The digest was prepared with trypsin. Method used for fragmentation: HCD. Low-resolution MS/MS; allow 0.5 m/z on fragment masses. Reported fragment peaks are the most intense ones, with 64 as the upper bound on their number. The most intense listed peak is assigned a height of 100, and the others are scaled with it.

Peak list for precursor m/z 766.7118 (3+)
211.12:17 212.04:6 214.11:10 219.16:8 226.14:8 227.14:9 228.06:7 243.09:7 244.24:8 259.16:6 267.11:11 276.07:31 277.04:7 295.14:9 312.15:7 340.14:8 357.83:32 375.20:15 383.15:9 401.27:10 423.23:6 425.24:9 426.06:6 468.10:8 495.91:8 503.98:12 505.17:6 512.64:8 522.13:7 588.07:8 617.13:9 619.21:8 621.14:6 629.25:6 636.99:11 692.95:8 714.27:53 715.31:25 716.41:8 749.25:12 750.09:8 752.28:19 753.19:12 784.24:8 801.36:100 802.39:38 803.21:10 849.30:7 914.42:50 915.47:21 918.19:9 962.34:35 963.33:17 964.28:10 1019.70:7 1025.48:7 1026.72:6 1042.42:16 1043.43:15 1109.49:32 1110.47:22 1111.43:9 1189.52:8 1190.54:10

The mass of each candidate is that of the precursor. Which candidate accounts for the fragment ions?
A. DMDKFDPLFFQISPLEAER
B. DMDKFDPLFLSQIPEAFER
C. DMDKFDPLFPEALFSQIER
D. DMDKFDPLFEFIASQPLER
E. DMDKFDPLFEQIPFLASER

Final answer: A, DMDKFDPLFFQISPLEAER. In terms of matched b and y ions, the counts are 21 for A, 10 for B, 9 for C, 10 for D and 8 for E.

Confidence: high
Matched peaks:
y3 375.20
y4 503.98
y5 617.13
y6 714.27
y6²⁺ 357.83
y7 801.36
y7²⁺ 401.27
y8 914.42
y9 1042.42
y10 1189.52
b5 636.99
b6 752.28
b7 849.30
b7²⁺ 425.24
b9 1109.49
b11²⁺ 692.95
b12²⁺ 749.25
y9-NH3 1025.48
b5-H2O 619.21
b8 or b16²⁺ 962.34
y6 iso1 715.31
y7 iso1 802.39
y8 iso1 915.47
b9 iso1 1110.47